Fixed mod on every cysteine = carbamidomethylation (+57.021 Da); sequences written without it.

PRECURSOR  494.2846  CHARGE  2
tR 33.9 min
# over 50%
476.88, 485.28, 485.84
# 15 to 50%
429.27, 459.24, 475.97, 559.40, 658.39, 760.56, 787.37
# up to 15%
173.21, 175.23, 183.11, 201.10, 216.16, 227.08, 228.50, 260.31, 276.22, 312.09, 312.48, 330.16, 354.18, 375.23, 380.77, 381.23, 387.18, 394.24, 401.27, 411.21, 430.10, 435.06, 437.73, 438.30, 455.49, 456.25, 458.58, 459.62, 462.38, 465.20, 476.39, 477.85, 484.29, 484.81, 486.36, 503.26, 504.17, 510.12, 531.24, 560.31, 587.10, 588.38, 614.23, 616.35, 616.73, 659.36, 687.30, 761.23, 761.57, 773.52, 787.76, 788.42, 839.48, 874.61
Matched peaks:
y1	175.23
y2	276.22
y4	503.26
y5	616.73
y7	760.56
y8	874.61
y8++	437.73
Leading candidate: INGSLNLTR, 60%
Precursor neutral mass: 986.555 Da

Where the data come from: Origin (species): Arabidopsis thaliana. Conditions of this sample: strain: Col-0; material: seedlings; time: 12 days growth; extract: Strep-Tactin affinity purification of TST-AGO1 complexes. Digestion protease: trypsin. Instrument = Orbitrap Fusion; fragmentation = CID. The fragment scans are low resolution (about ±0.5 m/z).